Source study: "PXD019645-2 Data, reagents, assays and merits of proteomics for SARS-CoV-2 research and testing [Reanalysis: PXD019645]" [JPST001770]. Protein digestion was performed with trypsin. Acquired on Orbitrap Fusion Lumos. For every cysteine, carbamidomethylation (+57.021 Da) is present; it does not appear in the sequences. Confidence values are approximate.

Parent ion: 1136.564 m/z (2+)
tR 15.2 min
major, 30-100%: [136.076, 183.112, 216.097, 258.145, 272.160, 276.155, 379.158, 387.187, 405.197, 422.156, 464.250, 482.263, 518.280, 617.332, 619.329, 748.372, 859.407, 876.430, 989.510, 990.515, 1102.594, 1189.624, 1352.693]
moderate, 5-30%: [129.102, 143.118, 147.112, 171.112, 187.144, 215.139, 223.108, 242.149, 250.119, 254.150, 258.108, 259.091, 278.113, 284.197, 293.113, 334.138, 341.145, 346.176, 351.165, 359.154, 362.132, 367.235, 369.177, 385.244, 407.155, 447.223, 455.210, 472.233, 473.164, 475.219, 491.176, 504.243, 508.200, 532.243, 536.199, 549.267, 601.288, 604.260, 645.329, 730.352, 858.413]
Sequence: IGITNYEEYSLIQETIEEK
Match probability: 99%
Modifications: none | Formula: C101H158N22O37 | Calculated monoisotopic mass: 2271.1158 Da | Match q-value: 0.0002 | Observed mass: 2271.113 Da | Order not shown by the fragments: I1-G2, N5-E8
Annotated peaks: {"y1-H2O": 129.102, "immonium Y": 136.076, "a2": 143.118, "y1": 147.112, "b2": 171.112, "int(IT-CO)": 187.144, "int(IT)": 215.139, "int(TN)": 216.097, "int(IQ)": 242.149, "int(NY-CO)": 250.119, "int(GIT-H2O)": 254.150, "int(QE)": 258.108, "y2-H2O": 258.145, "int(EE)": 259.091, "int(GIT)": 272.160, "y2": 276.155, "int(NY)": 278.113, "b3": 284.197, "int(YE)": 293.113, "int(QET-H2O)": 341.145, "int(QET)": 359.154, "b4-H2O": 367.235, "int(TNY)": 379.158, "b4": 385.244, "y3-H2O": 387.187, "y3": 405.197, "int(NYE)": 407.155, "int(YEE)": 422.156, "b5-NH3": 482.263, "int(TNYE)": 508.200, "y4": 518.280, "int(NYEE)": 536.199, "y5": 619.329, "y6": 748.372, "y7-H2O": 858.413, "y7-NH3": 859.407, "y7": 876.430, "y8": 989.510, "y9": 1102.594, "y10": 1189.624, "y11": 1352.693}